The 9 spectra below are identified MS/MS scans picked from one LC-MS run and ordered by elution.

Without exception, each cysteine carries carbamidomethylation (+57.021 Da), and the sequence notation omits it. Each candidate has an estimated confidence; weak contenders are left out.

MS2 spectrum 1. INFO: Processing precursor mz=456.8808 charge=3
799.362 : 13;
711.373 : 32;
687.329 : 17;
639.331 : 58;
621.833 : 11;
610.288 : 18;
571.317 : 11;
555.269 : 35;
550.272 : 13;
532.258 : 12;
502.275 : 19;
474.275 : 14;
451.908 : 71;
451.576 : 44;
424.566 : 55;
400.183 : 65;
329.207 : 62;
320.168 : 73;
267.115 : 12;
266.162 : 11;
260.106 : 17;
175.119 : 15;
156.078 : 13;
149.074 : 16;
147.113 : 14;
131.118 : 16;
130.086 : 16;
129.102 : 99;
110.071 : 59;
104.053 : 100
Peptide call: MQMYKHEHHK - probable, 90%
Chemical formula: C59H89N19O15S2 | Precursor mass error: -1.6 ppm | Bonds covered: 4 of 9 | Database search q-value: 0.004 | Neutral mass: 1367.621 Da
Interpreted peaks: {"104.053": "immonium M", "110.071": "immonium H", "129.102": "y1-H2O", "130.086": "y1-NH3", "147.113": "y1", "260.106": "b2", "266.162": "y2-H2O", "532.258": "y4-H2O", "550.272": "y4", "555.269": "y8(2+)", "610.288": "y9-H2O(2+)", "687.329": "y5"}

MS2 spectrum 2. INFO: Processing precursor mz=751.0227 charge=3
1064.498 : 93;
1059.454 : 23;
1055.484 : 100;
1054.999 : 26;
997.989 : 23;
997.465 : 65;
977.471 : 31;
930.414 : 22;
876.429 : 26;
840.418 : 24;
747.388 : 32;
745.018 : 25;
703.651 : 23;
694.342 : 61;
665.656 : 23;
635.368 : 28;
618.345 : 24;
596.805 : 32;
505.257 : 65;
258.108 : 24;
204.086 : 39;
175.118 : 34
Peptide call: AADGQEEKTEKSTEEISAAEK - secure, 99%
Chemical formula: C91H151N25O41 | Precursor mass error: -1.6 ppm | Bonds covered: 11 of 20 | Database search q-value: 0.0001 | Neutral mass: 2250.046 Da
Interpreted peaks: {"258.108": "b3", "505.257": "y5", "596.805": "y11(2+)", "618.345": "y6", "745.018": "p-H2O(3+)", "747.388": "y7", "840.418": "y15(2+)", "876.429": "y8", "930.414": "b9", "977.471": "y9", "1054.999": "y19(2+)", "1059.454": "b10", "1064.498": "y10"}

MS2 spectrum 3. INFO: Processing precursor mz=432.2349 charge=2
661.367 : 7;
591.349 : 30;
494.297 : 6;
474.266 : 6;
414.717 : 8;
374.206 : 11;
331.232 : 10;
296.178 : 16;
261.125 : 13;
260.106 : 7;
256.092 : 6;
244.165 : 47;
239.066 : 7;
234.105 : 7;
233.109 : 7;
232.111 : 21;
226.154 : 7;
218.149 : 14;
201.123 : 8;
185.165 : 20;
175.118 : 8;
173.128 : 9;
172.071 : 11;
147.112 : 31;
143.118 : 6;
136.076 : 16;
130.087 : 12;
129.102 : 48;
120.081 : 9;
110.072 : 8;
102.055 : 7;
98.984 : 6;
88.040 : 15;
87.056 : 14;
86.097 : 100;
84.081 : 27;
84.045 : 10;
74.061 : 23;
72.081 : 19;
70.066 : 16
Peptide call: NGTPYLAK - secure, 99%
Chemical formula: C39H62N10O12 | Precursor mass error: +0.4 ppm | Bonds covered: 6 of 7 | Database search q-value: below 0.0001 | Neutral mass: 862.455 Da
Interpreted peaks: {"70.066": "immonium P", "74.061": "immonium T", "84.081": "immonium K-NH3", "86.097": "immonium L/I", "87.056": "a1", "129.102": "y1-H2O", "130.087": "y1-NH3", "136.076": "immonium Y", "147.112": "y1", "172.071": "b2", "201.123": "y2-NH3", "218.149": "y2", "256.092": "b3-NH3", "296.178": "y5(2+)", "331.232": "y3", "374.206": "int. PYL", "494.297": "y4", "591.349": "y5"}

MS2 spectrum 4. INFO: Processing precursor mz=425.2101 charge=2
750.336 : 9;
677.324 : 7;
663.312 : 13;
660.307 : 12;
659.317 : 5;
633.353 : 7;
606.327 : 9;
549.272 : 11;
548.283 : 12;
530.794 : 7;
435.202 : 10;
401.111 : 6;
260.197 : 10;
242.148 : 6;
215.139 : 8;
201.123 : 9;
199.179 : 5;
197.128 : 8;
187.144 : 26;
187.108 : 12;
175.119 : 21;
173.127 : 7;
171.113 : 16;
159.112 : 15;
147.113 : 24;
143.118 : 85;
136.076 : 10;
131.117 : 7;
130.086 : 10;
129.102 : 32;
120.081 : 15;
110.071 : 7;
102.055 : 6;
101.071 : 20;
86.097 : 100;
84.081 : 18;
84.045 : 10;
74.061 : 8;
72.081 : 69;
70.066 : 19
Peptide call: VSDIMER - secure, 99%
Chemical formula: C34H60N10O13S | Precursor mass error: -0.7 ppm | Bonds covered: 5 of 6 | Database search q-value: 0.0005 | Neutral mass: 848.406 Da
Interpreted peaks: {"72.081": "immonium V", "84.045": "immonium E-H2O", "86.097": "immonium L/I", "102.055": "immonium E", "159.112": "a2", "175.119": "y1", "187.108": "b2", "435.202": "y3", "548.283": "y4", "663.312": "y5", "750.336": "y6"}

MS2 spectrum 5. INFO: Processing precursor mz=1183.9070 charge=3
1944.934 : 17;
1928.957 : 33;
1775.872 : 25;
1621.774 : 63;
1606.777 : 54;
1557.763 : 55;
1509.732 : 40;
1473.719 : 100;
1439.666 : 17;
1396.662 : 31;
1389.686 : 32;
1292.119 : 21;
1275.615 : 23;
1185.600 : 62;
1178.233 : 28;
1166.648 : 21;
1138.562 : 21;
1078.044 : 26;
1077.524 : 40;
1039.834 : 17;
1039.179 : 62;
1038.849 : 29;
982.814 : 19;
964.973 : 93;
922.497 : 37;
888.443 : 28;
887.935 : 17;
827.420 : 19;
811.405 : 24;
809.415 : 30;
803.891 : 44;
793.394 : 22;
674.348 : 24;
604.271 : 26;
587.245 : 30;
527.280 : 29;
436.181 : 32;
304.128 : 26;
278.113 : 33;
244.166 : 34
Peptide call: ASYNPAPAPVHYQPQPGPAPAYHQQAHFGPEPK - probable, 90%
Chemical formula: C164H229N45O45 | Precursor mass error: -0.6 ppm | Bonds covered: 14 of 32 | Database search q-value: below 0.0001 | Neutral mass: 3548.699 Da
Interpreted peaks: {"244.166": "y2", "278.113": "int. YN", "304.128": "b3-H2O", "436.181": "b4", "527.280": "y5", "587.245": "b6-NH3", "604.271": "b6", "674.348": "y6", "793.394": "y7-H2O", "803.891": "y14(2+)", "811.405": "y7", "887.935": "y16(2+)", "888.443": "y16(2+) M+1", "964.973": "y18(2+)", "1077.524": "y20(2+)", "1138.562": "y10", "1178.233": "p-NH3(3+)", "1275.615": "y11", "1389.686": "y25(2+)", "1396.662": "b13", "1473.719": "y27(2+)", "1509.732": "y13", "1557.763": "y29(2+)", "1606.777": "y14", "1621.774": "b15", "1775.872": "b17", "1928.957": "y18"}

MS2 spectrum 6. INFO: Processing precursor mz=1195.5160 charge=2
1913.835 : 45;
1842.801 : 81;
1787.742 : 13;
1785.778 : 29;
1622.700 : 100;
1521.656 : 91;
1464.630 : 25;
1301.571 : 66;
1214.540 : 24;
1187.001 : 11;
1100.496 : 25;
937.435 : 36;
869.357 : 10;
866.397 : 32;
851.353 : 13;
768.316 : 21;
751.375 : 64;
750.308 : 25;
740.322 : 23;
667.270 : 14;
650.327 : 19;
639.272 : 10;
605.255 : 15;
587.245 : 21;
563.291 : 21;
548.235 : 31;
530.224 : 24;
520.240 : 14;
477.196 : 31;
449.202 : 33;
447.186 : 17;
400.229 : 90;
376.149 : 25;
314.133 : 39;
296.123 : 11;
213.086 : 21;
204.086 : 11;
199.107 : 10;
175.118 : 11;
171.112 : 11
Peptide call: TPDYAGYTGYSNYADTSYPQR - secure, 99%
Chemical formula: C106H144N26O38 | Precursor mass error: +1.7 ppm | Bonds covered: 18 of 20 | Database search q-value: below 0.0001 | Neutral mass: 2389.017 Da
Interpreted peaks: {"171.112": "a2", "175.118": "y1", "199.107": "b2", "213.086": "int. PD", "296.123": "b3-H2O", "314.133": "b3", "376.149": "int. PDY", "400.229": "y3", "447.186": "int. PDYA", "449.202": "a4", "477.196": "b4", "520.240": "a5", "530.224": "b5-H2O", "548.235": "b5", "563.291": "y4", "587.245": "b6-H2O", "605.255": "b6", "650.327": "y5", "667.270": "int. PDYAGY", "740.322": "a7", "750.308": "b7-H2O", "751.375": "y6", "768.316": "b7", "851.353": "b8-H2O", "866.397": "y7", "869.357": "b8", "937.435": "y8", "1100.496": "y9", "1187.001": "p-NH3(2+)", "1214.540": "y10", "1301.571": "y11", "1464.630": "y12", "1521.656": "y13", "1622.700": "y14", "1785.778": "y15", "1842.801": "y16", "1913.835": "y17"}

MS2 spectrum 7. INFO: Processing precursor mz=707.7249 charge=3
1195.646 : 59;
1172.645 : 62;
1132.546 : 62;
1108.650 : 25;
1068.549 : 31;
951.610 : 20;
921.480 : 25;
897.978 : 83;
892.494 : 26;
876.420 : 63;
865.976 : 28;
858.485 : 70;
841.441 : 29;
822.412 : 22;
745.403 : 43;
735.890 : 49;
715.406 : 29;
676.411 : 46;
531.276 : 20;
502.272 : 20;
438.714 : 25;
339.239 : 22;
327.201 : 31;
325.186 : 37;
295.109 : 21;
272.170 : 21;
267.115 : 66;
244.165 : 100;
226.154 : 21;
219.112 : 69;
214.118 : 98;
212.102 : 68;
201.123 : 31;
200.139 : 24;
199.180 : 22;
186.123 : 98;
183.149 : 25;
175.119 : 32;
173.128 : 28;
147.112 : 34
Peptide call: NVIPNIPIKPGLEGYPM[Oxidation]PR - probable, 90%
Chemical formula: C97H157N25O26S | Precursor mass error: +3.6 ppm | Bonds covered: 6 of 18 | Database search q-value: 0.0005 | Neutral mass: 2120.153 Da
Interpreted peaks: {"175.119": "y1", "186.123": "a2", "214.118": "b2", "272.170": "y2", "325.186": "int. IPN", "327.201": "b3", "339.239": "int. PIK", "735.890": "y13(2+)", "865.976": "y16-CH4SO(2+)", "897.978": "y16(2+)", "1068.549": "y10-CH4SO", "1132.546": "y10"}

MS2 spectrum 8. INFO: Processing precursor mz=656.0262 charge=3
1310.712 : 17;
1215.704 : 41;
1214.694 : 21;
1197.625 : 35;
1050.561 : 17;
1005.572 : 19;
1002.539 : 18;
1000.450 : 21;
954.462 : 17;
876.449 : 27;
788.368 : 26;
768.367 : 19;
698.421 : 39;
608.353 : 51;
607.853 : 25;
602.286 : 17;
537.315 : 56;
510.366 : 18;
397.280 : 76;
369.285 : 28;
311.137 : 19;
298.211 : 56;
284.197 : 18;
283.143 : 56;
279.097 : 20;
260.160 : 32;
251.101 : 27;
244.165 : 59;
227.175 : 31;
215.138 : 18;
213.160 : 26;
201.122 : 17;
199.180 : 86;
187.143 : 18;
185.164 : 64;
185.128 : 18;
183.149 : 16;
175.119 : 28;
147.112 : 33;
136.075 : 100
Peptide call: IIENSVIFDAHQELLPK - probable, 90%
Chemical formula: C90H144N22O27 | Precursor mass error: -0.2 ppm | Bonds covered: 6 of 16 | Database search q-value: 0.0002 | Neutral mass: 1965.057 Da
Interpreted peaks: {"147.112": "y1", "199.180": "a2", "227.175": "b2", "244.165": "y2", "1050.561": "y9", "1197.625": "y10", "1310.712": "y11"}

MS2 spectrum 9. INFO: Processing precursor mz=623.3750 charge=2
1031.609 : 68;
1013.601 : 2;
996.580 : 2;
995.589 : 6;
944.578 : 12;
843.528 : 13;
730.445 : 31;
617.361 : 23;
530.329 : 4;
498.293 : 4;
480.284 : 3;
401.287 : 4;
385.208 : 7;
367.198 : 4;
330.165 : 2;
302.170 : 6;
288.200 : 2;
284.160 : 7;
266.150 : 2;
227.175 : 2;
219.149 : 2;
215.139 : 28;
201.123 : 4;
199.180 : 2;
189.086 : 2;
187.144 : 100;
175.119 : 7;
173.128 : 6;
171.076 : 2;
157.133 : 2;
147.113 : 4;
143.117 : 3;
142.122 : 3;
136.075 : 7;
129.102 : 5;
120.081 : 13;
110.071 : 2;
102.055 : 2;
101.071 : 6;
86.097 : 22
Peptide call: TISTLISELLR - secure, 99%
Chemical formula: C55H100N14O18 | Precursor mass error: +1.2 ppm | Bonds covered: 9 of 10 | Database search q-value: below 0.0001 | Neutral mass: 1244.735 Da
Interpreted peaks: {"86.097": "immonium L/I", "102.055": "immonium E", "171.076": "int. ST-H2O", "173.128": "int. IS-CO", "175.119": "y1", "187.144": "a2", "189.086": "int. ST", "199.180": "int. LI-CO", "201.123": "int. IS", "215.139": "b2", "227.175": "int. LI", "284.160": "b3-H2O", "288.200": "y2", "302.170": "b3", "330.165": "int. ISE", "385.208": "b4-H2O", "401.287": "y3", "498.293": "b5-H2O", "530.329": "y4", "617.361": "y5", "730.445": "y6", "843.528": "y7", "944.578": "y8", "1013.601": "y9-H2O", "1031.609": "y9"}

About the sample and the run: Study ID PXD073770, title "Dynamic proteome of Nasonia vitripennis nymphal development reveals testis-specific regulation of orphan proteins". organism=Nasonia vitripennis. Proteomic profiling of heads, legs and testes of Nasonia vitripennis males across four successive pupal stages (white, red-eyed white, bicolor, black nymph), with a focus on testis differentiation. Each tissue and stage was sampled as three independent pools of 64 wasps. The digesting enzyme was trypsin. Acquisition instrument: Q Exactive HF.